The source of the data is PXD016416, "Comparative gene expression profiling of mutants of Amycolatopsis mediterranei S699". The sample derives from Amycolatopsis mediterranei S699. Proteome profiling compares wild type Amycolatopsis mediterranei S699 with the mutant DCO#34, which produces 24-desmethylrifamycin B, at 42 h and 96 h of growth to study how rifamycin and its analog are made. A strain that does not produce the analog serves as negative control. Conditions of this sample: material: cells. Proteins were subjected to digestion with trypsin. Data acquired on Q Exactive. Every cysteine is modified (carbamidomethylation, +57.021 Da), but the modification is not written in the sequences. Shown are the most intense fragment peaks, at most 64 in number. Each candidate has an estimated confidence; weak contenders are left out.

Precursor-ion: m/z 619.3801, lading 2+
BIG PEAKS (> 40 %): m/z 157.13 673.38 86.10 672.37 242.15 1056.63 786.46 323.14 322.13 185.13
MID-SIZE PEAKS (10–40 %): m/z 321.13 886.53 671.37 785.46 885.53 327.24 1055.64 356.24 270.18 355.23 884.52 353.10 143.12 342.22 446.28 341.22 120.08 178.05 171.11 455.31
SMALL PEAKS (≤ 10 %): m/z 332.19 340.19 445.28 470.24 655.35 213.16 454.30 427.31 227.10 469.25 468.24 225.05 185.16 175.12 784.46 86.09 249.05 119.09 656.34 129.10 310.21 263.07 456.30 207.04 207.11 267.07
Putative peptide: AIGLVLPELQGK
Confidence: 0.99
Close rivals: none
Elemental formula: C57H100N14O16
Calculated monoisotopic mass: 1236.7442 Da
Mass error: +1.2 ppm
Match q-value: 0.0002
Source protein: Glyceraldehyde-3-phosphate dehydrogenase (RAM_14220, A0A9R0NVE4)
Residues: 215-226
Taxon: Amycolatopsis mediterranei
Observed mass: 1236.746 Da
Residues whose order the peaks leave open: A1-I2, P7-E8, Q10-K12
Peak identities:
* 86.10 = L/I immonium
* 129.10 = y1-H2O
* 157.13 = a2
* 185.13 = b2
* 242.15 = b3
* 270.18 = int. GLV
* 310.21 = int. VLP
* 327.24 = a4
* 332.19 = y3
* 340.19 = int. LPE
* 355.23 = b4
* 445.28 = y4
* 454.30 = b5
* 671.37 = y6
* 784.46 = y7